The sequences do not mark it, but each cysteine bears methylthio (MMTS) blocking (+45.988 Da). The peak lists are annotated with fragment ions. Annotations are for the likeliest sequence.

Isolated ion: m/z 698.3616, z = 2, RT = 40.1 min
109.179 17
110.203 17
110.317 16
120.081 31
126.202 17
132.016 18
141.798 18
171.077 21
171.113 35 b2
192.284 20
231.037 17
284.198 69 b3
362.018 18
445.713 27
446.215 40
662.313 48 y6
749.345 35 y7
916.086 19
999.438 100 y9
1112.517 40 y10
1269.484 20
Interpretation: VALLSYSPSESSR - 90%
Mods: none
Monoisotopic mass: 1394.7042 Da
Error: +3.2 ppm
Matched intensity: 51%
Bonds covered: 5 of 12
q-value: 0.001
Species: Mus musculus

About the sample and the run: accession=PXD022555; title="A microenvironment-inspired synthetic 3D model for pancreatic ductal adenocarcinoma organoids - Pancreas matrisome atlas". Species: Mus musculus. Protein digestion was performed with trypsin. MS used: Q Exactive HF-X.